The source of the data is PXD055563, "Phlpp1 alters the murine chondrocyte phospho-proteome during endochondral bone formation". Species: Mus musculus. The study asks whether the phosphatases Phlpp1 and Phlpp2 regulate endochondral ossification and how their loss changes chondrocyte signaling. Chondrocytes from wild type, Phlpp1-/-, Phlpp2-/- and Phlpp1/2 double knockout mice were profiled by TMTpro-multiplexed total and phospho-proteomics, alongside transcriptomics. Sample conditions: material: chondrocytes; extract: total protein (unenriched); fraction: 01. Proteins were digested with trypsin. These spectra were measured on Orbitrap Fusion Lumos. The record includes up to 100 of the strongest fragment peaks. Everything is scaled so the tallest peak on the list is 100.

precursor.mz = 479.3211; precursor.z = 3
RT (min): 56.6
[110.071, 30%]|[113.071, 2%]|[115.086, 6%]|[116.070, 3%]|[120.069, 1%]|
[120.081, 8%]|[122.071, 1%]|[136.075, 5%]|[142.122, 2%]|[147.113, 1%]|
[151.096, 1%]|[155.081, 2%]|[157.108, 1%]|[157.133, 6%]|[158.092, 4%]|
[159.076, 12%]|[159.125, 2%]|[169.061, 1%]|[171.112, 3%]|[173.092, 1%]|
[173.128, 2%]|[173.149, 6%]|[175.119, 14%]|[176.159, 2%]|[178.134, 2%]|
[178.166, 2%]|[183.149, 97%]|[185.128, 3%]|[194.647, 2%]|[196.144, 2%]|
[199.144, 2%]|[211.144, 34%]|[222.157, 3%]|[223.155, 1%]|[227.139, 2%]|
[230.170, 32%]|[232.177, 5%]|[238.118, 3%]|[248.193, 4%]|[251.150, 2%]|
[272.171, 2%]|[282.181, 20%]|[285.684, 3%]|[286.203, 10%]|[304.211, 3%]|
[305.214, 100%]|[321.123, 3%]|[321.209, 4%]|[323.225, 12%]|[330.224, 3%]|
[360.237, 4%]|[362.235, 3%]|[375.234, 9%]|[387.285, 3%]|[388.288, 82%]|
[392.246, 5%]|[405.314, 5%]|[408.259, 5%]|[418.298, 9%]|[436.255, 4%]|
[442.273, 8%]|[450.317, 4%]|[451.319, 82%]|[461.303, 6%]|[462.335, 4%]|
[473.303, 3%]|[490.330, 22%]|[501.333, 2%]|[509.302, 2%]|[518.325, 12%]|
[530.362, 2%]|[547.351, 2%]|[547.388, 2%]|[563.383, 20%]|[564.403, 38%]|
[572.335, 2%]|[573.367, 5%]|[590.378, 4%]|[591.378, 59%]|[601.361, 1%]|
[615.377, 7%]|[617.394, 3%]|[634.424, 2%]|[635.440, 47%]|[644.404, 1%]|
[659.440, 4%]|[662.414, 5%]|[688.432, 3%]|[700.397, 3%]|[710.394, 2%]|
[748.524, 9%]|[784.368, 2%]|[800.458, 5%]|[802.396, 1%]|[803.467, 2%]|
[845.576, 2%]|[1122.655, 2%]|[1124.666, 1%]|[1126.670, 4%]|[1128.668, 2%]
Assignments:
451.319: y1 +K[TMTpro]
564.403: y2 +I
635.440: y3 +A
748.524: y4 +I
845.576: y5 +P
159.076: b2 +TG
591.378: b3 +K[TMTpro]
688.432: b4 +P
659.440: y7-NH3++
573.367: b3-H2O
563.383: a3
282.181: int(PIA)
305.214: intact tag
Putative IDs: {"TGK[TMTpro]PIAIK[TMTpro]": "almost certain, 99%"}
Calculated mass: 1434.9419 Da; Matched intensity: 41%; Cleavages seen: 6 of 7; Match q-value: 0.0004; Source protein: Cold shock domain-containing protein E1 (Csde1, Q91W50); Measured neutral mass: 1434.941 Da; Order not shown by the fragments: T1-G2